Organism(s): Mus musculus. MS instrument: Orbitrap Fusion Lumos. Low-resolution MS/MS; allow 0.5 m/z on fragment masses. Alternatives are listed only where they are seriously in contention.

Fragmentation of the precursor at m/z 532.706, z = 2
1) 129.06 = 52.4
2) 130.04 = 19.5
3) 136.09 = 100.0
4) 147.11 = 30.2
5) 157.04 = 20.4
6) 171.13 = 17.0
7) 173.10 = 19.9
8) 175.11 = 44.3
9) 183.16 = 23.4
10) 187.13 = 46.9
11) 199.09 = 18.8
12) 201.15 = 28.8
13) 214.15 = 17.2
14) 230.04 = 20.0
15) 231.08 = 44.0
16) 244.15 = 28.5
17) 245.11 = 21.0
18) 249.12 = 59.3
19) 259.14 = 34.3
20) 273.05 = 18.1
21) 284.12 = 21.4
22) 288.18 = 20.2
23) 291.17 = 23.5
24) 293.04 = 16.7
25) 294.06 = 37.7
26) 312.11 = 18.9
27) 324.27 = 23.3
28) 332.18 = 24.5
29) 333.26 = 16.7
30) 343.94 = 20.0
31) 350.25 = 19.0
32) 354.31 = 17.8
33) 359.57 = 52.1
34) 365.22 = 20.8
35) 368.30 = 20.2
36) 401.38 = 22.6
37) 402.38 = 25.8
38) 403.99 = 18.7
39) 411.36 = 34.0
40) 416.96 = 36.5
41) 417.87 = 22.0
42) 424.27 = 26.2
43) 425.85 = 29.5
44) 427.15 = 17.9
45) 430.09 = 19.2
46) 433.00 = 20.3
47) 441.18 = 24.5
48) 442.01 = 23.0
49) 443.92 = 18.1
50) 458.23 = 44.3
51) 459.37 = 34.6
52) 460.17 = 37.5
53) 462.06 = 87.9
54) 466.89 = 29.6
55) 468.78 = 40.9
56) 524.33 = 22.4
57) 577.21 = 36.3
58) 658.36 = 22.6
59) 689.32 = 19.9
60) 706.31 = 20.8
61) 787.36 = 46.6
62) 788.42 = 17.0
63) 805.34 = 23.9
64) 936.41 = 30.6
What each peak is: y1+ at 147.11 | y5+ at 706.31 | y7+ at 936.41 | y7++ at 468.78 | y1-H2O+ at 129.06 | y5-NH3+ at 689.32 | b2+ or y2+ at 244.15 | y3+ or y6++ at 411.36
Rank 1: KDDKS[+79.9663]S[+79.9663]PK 0.90
Formula: C37H67N11O21P2
Calculated monoisotopic mass: 1063.3988 Da
Intensity explained: 14%
Cleavages seen: 3 of 7
Protein: Sodium/potassium-transporting ATPase subunit alpha-3 (Atp1a3, Q6PIC6)
Residues: 5-12
Measured neutral mass: 1063.397 Da